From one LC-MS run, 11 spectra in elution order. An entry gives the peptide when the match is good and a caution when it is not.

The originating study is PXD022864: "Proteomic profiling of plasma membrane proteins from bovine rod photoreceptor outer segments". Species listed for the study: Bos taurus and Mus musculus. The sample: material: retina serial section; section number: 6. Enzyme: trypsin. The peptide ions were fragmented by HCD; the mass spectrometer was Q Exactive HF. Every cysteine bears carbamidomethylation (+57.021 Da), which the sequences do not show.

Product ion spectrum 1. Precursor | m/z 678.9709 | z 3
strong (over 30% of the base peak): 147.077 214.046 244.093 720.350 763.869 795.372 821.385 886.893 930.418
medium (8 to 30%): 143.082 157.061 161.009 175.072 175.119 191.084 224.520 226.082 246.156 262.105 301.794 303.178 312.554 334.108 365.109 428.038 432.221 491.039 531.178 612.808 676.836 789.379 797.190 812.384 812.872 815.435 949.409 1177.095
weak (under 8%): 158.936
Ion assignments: 175.119 y1 +R; 303.178 y3 +AG; 432.221 y4 +E; 795.372 y7 +PHE; 612.808 y11 2+; 676.836 y12 2+ +Q; 720.350 y13 2+ +S; 763.869 y14 2+ +S; 821.385 y15 2+ +D; 886.893 y16 2+ +M; 930.418 y17 2+ +S; 175.072 b2 +SS; 262.105 b3 +S; 812.384 y15-H2O 2+; 812.872 y15-NH3 2+; 157.061 b2-H2O; 244.093 b3-H2O; 147.077 a2; 334.108 internal-SMD
Likeliest peptide: SSSMDSSQTTARPHEEAGR at M+1 - secure, 99%
Bond coverage: 11 of 18 | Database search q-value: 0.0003 | Protein: G-protein coupled receptor 179 (Gpr179, E9PY61)

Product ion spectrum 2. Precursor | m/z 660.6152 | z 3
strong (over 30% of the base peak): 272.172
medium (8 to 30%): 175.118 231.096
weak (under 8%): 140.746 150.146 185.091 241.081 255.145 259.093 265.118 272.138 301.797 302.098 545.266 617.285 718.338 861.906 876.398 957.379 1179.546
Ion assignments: 175.118 y1 +R; 272.172 y2 +P; 617.285 y5 +TED; 718.338 y6 +T; 876.398 y8 +GT; 259.093 b2 +EE; 255.145 y2-NH3; 241.081 b2-H2O; 957.379 b9-H2O; 231.096 a2; 302.098 internal-ADN(+0.98)
Likeliest peptide: EEADN(+0.98)SKEAEGTTTEDPR - probable, 90%
Precursor error: -0.1 ppm | Bond coverage: 6 of 17 | Protein: Protein MGARP (Mgarp, Q8VI64)

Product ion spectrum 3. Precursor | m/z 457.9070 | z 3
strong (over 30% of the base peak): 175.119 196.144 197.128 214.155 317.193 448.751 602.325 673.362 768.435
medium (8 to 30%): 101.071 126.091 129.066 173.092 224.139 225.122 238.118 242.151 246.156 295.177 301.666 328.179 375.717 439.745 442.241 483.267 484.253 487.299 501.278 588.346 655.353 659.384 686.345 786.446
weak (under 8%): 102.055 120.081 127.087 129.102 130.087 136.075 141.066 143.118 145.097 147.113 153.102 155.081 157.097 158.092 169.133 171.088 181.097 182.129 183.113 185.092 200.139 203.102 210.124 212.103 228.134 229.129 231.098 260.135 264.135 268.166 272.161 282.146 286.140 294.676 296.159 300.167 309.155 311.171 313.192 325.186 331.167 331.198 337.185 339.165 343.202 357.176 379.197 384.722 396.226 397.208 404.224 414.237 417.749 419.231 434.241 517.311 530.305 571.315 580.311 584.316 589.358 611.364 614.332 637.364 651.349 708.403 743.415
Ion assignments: no assignments
Likeliest peptide: none found

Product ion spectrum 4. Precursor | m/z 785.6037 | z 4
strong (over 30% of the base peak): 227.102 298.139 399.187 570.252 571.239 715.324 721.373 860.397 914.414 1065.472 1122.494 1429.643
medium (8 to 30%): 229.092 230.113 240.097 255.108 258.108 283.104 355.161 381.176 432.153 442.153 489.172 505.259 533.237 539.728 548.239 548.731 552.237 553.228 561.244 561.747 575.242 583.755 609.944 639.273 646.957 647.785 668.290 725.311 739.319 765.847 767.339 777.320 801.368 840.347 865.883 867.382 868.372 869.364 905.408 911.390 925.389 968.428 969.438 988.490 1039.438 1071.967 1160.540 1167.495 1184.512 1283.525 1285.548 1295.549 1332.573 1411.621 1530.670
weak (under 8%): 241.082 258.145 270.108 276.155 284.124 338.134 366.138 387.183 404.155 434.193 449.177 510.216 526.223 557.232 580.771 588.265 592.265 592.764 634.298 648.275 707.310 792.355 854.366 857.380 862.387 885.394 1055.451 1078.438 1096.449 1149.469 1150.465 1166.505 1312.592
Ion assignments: 276.155 y2 +EK; 505.259 y4 +TQ; 634.298 y5 +E; 860.397 y7 +PE; 988.490 y8 +K; 1160.540 y10 +GD; 580.771 y10 2+; 1332.573 y12 +GD; 1429.643 y13 +P; 715.324 y13 2+; 1530.670 y14 +T; 765.847 y14 2+; 801.368 y15 2+ +A; 865.883 y16 2+ +E; 914.414 y17 2+ +P; 609.944 y17 3+; 258.108 b2 +QE; 588.265 b5 +SKD; 885.394 b8 +PAE; 1184.512 b12; 592.764 b12 2+; 1312.592 b13 +Q; 258.145 y2-H2O; 387.183 y3-NH3; 1411.621 y13-H2O; 792.355 y15-H2O 2+; 857.380 y16-NH3 2+; 905.408 y17-H2O 2+; 969.438 y18-H2O 2+; 240.097 b2-H2O; 241.082 b2-NH3; 570.252 b5-H2O; 571.239 b5-NH3; 668.290 b6-NH3; 739.319 b7-NH3; 867.382 b8-H2O; 868.372 b8-NH3; 434.193 b8-H2O 2+; 925.389 b9-NH3; 1039.438 b10-NH3; 1096.449 b11-NH3; 548.239 b11-H2O 2+; 548.731 b11-NH3 2+; 1166.505 b12-H2O; 1167.495 b12-NH3; 583.755 b12-H2O 2+; 1295.549 b13-NH3; 647.785 b13-H2O 2+; 648.275 b13-NH3 2+; 230.113 a2; 227.102 internal-PE; 229.092 internal-GNG; 270.108 internal-PGD; 284.124 internal-DPA; 298.139 internal-PAE; 355.161 internal-QPE; 399.187 internal-PEAT; 442.153 internal-PGDGD; 526.223 internal-PAEGNG
Likeliest peptide: QESKDPAEGNGAQPEATPGDGDKPEETQEK - secure, 99%
Precursor error: -0.1 ppm | Bond coverage: 16 of 29 | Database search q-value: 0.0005 | Protein: Neutral alpha-glucosidase AB (Ganab, Q8BHN3)

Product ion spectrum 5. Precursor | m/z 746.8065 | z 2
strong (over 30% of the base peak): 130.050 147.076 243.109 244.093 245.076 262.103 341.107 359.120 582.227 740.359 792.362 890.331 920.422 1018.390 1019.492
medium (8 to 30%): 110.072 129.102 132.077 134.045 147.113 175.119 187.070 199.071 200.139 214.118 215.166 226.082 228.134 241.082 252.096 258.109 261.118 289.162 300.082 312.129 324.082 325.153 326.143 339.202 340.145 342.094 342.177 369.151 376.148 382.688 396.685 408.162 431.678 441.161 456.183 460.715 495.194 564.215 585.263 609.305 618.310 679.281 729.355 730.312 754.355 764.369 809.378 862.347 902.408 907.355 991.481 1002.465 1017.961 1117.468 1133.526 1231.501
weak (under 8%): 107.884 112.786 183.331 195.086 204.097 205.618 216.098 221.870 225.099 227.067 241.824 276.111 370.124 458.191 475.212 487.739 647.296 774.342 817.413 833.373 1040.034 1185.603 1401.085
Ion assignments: 134.045 y1 +D; 262.103 y2 +Q; 376.148 y3 +N; 475.212 y4 +V; 312.129 b3 +SSH; 369.151 b4 +G; 456.183 b5 +S; 890.331 b9; 1018.390 b10 +Q; 1117.468 b11 +V; 1231.501 b12 +N; 244.093 y2-H2O; 245.076 y2-NH3; 359.120 y3-NH3; 458.191 y4-NH3; 585.263 y5-H2O; 495.194 b6-H2O; 582.227 b7-H3PO4; 679.281 b8-H3PO4; 340.145 b8-H3PO4 2+; 792.362 b9-H3PO4; 396.685 b9-H3PO4 2+; 920.422 b10-H3PO4; 460.715 b10-H3PO4 2+; 1019.492 b11-H3PO4; 1133.526 b12-H3PO4; 147.076 a2; 862.347 a9; 195.086 internal-HG; 200.139 internal-QV-CO; 214.118 internal-VN; 225.099 internal-SH; 228.134 internal-QV; 243.109 internal-NQ; 339.202 internal-PLQ; 342.177 internal-QVN; 110.072 H immonium
Likeliest peptide: SSHGSGS(+79.97)PLQVNQD - probable, 95%
Precursor error: -0.4 ppm | Bond coverage: 8 of 13 | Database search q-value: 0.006 | Protein: LBH domain containing 1 (Lbhd1, A0A087WPA0)

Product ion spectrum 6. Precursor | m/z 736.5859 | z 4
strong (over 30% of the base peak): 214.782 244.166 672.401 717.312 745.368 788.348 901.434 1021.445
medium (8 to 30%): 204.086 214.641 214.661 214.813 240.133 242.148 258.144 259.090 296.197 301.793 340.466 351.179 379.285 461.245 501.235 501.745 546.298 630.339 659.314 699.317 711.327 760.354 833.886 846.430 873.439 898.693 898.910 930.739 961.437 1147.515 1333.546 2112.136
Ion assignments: 244.166 y2 +PK; 630.339 y5 +EEK; 745.368 y6 +D; 846.430 y7 +T; 961.437 y8 +D; 1147.515 y10 +AD; 1333.546 y12 +GE; 1021.445 y19 2+; 501.235 b5; 717.312 b7 +SE; 788.348 b8 +A; 901.434 b9 +L; 501.745 b10 2+ +T; 833.886 b17 2+; 242.148 y4-H2O 2+; 699.317 b7-H2O; 760.354 a8; 873.439 a9; 240.133 internal-EK-H2O; 258.144 internal-EK; 259.090 internal-EE
Likeliest peptide: RGTGESEALTEGGHVQGEADDTDEEKPK at M+1 - probable, 90%
Bond coverage: 13 of 27 | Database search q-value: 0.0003 | Protein: G-protein coupled receptor 179 (Gpr179, E9PY61)

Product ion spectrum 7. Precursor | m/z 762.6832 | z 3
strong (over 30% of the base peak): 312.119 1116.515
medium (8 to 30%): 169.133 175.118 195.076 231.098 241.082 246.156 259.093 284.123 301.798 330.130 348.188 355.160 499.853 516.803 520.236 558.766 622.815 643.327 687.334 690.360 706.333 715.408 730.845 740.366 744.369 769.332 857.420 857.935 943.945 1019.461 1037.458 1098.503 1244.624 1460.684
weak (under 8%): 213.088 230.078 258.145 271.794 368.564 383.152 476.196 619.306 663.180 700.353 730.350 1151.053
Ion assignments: 348.188 y4; 520.236 y6 +GN(+0.98); 619.306 y7 +V; 706.333 y8 +S; 1019.461 y11 +PSE; 1116.515 y12 +P; 558.766 y12 2+; 1244.624 y13 +K; 622.815 y13 2+; 687.334 y14 2+ +E; 1460.684 y15 +S; 730.845 y15 2+; 857.420 y18 2+ +GPV; 259.093 b2 +EE; 330.130 b3 +A; 1098.503 y12-H2O; 241.082 b2-H2O; 312.119 b3-H2O; 383.152 b4-H2O; 231.098 a2; 230.078 internal-GDG; 258.145 internal-EK
Likeliest peptide: EEAAGDGPVSEKPPSESVGN(+0.98)GGSK - secure, 98%
Precursor error: -0.8 ppm | Bond coverage: 12 of 23 | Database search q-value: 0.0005 | Protein: OTU domain-containing protein 7B (Otud7b, B2RUR8)

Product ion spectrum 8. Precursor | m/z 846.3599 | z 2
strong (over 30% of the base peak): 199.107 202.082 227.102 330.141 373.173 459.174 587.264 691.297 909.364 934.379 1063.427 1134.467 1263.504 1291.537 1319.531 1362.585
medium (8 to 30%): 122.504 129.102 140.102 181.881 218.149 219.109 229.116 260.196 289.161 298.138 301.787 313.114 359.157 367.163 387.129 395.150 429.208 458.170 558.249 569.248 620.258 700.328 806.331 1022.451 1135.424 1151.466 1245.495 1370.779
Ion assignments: no assignments
Likeliest peptide: not identified

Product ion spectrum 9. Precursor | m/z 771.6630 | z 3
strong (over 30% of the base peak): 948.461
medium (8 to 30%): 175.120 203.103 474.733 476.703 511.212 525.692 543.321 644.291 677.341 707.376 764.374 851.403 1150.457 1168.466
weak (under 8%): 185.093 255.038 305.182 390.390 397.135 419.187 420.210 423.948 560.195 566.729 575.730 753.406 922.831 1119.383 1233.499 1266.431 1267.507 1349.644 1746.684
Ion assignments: 305.182 y3 +SAK; 420.210 y4 +D; 677.341 y7 +SGI; 764.374 y8 +S; 851.403 y9 +S; 948.461 y10 +P; 474.733 y10 2+; 255.038 b2 +SS(+79.97); 525.692 b9 2+; 1266.431 b11 +SE; 419.187 b8-H3PO4 2+; 476.703 b9-H3PO4 2+; 1119.383 b10-H2O; 560.195 b10-H2O 2+; 1168.466 b11-H3PO4; 185.093 internal-PS
Likeliest peptide: SS(+79.97)PKENPDDSEVPSSSGIDSAK - favoured, 65% or S(+79.97)SPKENPDDSEVPSSSGIDSAK - outside chance, 20%
Protein: General transcription factor IIIC, polypeptide 3 (Gtf3c3, Q3TMP1)

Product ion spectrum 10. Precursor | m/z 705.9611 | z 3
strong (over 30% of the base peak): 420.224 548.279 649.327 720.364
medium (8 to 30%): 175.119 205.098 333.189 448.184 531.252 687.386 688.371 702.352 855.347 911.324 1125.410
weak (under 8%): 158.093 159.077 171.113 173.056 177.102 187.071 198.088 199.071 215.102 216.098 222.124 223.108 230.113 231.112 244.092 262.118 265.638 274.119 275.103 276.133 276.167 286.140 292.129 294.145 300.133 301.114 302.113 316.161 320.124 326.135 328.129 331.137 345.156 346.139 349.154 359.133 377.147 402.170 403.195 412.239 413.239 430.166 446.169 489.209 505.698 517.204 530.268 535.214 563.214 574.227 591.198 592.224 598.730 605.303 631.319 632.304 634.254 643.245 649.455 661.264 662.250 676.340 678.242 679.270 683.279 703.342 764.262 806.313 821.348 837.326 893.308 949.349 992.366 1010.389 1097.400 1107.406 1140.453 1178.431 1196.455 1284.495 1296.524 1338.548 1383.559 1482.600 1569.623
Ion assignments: no assignments
Likeliest peptide: unassigned

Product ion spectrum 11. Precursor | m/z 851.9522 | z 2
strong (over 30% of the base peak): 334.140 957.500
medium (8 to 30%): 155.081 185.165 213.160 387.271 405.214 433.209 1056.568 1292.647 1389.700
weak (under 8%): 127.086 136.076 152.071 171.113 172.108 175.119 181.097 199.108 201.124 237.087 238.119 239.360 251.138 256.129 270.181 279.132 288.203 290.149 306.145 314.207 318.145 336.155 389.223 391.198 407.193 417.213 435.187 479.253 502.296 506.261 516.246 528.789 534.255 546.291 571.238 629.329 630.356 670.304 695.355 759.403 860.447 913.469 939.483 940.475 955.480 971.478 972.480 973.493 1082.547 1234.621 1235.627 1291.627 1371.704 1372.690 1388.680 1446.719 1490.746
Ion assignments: no assignments
Likeliest peptide: none found